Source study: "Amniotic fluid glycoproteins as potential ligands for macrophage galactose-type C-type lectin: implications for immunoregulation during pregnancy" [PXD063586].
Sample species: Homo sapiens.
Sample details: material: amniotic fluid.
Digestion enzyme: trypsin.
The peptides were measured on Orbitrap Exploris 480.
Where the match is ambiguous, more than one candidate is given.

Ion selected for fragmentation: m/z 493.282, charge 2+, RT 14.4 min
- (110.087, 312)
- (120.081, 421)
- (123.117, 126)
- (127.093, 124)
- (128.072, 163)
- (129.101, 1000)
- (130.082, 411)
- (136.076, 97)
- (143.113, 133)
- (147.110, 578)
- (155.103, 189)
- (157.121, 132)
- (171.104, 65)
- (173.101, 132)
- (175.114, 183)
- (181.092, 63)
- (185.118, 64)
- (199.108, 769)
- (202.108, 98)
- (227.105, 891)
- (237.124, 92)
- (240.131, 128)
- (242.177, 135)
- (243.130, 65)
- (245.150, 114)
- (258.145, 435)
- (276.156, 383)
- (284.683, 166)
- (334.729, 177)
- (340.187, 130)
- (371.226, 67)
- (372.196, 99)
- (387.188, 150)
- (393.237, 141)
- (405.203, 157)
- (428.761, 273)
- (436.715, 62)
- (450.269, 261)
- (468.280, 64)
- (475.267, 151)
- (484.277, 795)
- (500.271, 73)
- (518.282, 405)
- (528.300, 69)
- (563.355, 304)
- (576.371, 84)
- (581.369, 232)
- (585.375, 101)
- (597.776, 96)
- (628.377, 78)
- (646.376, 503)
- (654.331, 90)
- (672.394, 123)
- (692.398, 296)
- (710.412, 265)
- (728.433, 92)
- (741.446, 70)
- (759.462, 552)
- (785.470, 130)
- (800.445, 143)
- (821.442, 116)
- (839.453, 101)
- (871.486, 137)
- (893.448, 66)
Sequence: (+26.02)-EALKLEEK 75%
Ion assignments:
- (110.087, 312) = none
- (120.081, 421) = none
- (123.117, 126) = none
- (127.093, 124) = none
- (128.072, 163) = a1
- (129.101, 1000) = y1-H2O
- (130.082, 411) = none
- (136.076, 97) = none
- (143.113, 133) = none
- (147.110, 578) = y1
- (155.103, 189) = none
- (157.121, 132) = none
- (171.104, 65) = none
- (173.101, 132) = none
- (175.114, 183) = none
- (181.092, 63) = none
- (185.118, 64) = none
- (199.108, 769) = a2
- (202.108, 98) = none
- (227.105, 891) = b2
- (237.124, 92) = none
- (240.131, 128) = none
- (242.177, 135) = none
- (243.130, 65) = none
- (245.150, 114) = none
- (258.145, 435) = y2-H2O
- (276.156, 383) = y2
- (284.683, 166) = none
- (334.729, 177) = none
- (340.187, 130) = b3
- (371.226, 67) = y6-H2O²⁺
- (372.196, 99) = none
- (387.188, 150) = y3-H2O
- (393.237, 141) = none
- (405.203, 157) = y3
- (428.761, 273) = none
- (436.715, 62) = none
- (450.269, 261) = b4-H2O
- (468.280, 64) = b4
- (475.267, 151) = none
- (484.277, 795) = precursor-H2O²⁺
- (500.271, 73) = y4-H2O
- (518.282, 405) = y4
- (528.300, 69) = none
- (563.355, 304) = b5-H2O
- (576.371, 84) = none
- (581.369, 232) = b5
- (585.375, 101) = none
- (597.776, 96) = none
- (628.377, 78) = y5-H2O
- (646.376, 503) = y5
- (654.331, 90) = none
- (672.394, 123) = none
- (692.398, 296) = b6-H2O
- (710.412, 265) = b6
- (728.433, 92) = none
- (741.446, 70) = y6-H2O
- (759.462, 552) = y6
- (785.470, 130) = none
- (800.445, 143) = none
- (821.442, 116) = b7-H2O
- (839.453, 101) = b7
- (871.486, 137) = none
- (893.448, 66) = none